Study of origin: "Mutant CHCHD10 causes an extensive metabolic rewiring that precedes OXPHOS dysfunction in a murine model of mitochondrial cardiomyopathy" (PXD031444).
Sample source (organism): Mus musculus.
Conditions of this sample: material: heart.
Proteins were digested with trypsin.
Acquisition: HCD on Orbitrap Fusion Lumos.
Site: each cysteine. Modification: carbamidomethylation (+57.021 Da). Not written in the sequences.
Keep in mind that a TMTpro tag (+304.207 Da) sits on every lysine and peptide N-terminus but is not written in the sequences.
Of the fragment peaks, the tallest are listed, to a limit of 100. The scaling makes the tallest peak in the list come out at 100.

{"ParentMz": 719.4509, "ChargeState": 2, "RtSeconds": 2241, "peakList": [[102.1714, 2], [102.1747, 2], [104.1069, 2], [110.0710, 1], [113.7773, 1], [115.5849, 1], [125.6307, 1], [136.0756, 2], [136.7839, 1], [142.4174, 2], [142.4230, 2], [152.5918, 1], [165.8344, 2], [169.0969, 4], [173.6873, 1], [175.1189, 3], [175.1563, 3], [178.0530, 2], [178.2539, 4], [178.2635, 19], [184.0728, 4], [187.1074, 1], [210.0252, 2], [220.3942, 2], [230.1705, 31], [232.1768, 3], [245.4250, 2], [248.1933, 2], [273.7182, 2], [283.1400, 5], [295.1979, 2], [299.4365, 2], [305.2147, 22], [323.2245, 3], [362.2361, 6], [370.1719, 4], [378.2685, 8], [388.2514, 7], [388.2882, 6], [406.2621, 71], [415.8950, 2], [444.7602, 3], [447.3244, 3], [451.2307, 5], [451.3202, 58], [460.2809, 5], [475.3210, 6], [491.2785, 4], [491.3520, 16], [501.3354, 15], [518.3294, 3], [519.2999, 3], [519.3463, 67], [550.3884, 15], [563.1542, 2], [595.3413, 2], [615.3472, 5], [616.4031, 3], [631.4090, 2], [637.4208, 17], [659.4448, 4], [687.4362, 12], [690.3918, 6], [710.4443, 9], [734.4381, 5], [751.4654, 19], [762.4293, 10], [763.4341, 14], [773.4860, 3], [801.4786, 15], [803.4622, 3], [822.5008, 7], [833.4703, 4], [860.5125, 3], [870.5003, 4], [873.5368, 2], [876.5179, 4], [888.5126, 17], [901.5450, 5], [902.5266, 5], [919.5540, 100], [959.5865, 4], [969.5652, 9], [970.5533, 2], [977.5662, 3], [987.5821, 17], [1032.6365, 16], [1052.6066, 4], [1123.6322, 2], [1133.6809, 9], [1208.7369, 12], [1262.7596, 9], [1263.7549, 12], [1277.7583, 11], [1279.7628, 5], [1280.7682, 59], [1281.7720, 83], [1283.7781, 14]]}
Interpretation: TLPANSVK
Chance of being right: 99%
Mods: only the fixed ones; Chemical formula: C52[13C]14H114N12[15N]4O18; Error: +1.7 ppm; Backbone bonds with an ion: 7 of 7; Protein match: Ankyrin repeat domain-containing protein 1 (Ankrd1, Q9CR42); Observed mass: 1436.887 Da
Labelled peaks: 169.0969 -> int(PA) | 187.1074 -> int(SV) | 283.1400 -> int(PAN) | 305.2147 -> cleaved tag | 370.1719 -> int(PANS) | 378.2685 -> a_1 | 406.2621 -> b_1 | 451.3202 -> y_1 | 460.2809 -> y_6 2+ | 491.3520 -> a_2 | 501.3354 -> b_2-H2O | 519.3463 -> b_2 | 550.3884 -> y_2 | 616.4031 -> b_3 | 637.4208 -> y_3 | 659.4448 -> a_4 | 687.4362 -> b_4 | 710.4443 -> p-H2O 2+ | 734.4381 -> y_4-NH3 | 751.4654 -> y_4 | 773.4860 -> a_5 | 801.4786 -> b_5 | 822.5008 -> y_5 | 860.5125 -> a_6 | 870.5003 -> b_6-H2O | 888.5126 -> b_6 | 901.5450 -> y_6-H2O | 902.5266 -> y_6-NH3 | 919.5540 -> y_6 | 959.5865 -> a_7 | 969.5652 -> b_7-H2O | 970.5533 -> b_7-NH3 | 987.5821 -> b_7 | 1032.6365 -> y_7